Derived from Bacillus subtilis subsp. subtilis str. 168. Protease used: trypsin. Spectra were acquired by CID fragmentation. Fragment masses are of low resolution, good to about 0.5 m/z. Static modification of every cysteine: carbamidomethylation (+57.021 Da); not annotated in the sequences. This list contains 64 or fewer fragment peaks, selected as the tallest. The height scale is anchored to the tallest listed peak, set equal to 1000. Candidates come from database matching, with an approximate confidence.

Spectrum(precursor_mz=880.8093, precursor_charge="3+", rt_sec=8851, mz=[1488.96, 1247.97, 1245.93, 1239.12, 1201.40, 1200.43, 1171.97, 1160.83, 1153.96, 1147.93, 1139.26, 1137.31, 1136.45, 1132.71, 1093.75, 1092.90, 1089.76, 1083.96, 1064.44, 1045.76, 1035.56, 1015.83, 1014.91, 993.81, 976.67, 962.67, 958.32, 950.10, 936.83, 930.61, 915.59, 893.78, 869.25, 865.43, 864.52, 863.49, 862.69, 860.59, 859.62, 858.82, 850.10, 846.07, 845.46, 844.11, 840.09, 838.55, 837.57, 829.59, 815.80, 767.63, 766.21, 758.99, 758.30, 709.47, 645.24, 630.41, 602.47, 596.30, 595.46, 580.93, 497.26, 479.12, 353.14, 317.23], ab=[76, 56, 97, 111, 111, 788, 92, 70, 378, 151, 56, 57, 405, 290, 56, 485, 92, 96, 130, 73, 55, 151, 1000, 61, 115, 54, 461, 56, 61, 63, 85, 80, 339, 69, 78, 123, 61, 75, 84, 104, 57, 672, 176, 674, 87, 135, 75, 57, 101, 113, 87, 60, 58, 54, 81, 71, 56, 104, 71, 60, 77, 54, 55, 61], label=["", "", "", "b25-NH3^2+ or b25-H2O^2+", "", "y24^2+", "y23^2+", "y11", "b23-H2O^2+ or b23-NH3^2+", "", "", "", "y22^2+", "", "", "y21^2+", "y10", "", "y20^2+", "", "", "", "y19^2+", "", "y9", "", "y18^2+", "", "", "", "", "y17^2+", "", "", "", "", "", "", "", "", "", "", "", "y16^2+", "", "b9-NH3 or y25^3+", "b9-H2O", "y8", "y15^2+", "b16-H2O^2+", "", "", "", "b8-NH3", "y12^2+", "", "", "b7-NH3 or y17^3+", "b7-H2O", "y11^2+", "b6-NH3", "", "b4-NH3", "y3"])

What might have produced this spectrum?
QLGASGVLEVGNNIQAIFGPRSDGLK
Est. probability: 99%

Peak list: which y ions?
y3, y8, y9, y10, y11, y12, y15, y16, y17, y18, y19, y20, y21, y22, y23 and y24.

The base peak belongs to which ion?
m/z 1014.91, ion y19^2+, the last 19 residues (LEVGNNIQAIFGPRSDGLK), charge 2+.